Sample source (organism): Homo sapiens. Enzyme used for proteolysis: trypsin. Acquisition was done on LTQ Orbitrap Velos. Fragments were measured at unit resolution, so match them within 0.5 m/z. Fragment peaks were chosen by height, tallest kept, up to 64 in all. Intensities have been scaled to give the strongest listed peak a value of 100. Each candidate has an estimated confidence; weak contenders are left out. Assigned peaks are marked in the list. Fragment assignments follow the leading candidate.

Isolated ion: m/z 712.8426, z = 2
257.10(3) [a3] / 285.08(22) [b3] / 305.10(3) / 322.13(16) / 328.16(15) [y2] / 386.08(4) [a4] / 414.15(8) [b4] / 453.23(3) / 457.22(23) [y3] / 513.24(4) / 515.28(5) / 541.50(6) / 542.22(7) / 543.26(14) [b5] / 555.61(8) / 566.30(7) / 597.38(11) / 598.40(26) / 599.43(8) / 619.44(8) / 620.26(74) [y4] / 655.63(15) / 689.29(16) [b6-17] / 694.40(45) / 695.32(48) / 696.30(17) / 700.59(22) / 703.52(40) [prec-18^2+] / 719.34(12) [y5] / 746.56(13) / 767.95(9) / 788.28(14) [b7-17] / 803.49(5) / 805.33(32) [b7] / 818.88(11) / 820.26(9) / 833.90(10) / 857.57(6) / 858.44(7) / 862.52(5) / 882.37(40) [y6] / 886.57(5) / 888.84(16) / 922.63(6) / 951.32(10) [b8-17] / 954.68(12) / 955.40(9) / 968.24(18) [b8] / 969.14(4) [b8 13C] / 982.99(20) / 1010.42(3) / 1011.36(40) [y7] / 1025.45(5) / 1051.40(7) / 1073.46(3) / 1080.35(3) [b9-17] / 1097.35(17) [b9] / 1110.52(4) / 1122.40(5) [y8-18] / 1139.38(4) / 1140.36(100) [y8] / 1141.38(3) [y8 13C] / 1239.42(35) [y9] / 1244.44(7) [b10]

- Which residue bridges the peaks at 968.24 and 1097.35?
  The spacing of 129.11 matches glutamate (E), whose residue mass is 129.04.

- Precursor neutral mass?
  Take the m/z, subtract 1.00728, multiply what remains by 2, and you get 1423.671 Da.

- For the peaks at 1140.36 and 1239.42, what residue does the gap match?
  Observed difference: 99.06. Matching residue: valine (V). Residue mass: 99.07.

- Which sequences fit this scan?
  #1 NAVEEYVYEFR[+6.0201] (0.99)

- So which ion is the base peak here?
  The ion observed at m/z 1140.36 is y8. It represents the last 8 residues (EEYVYEFR), charge 1+.

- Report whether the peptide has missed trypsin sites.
  No.

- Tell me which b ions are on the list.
  b3, b4, b5, b7, b8, b9 and b10.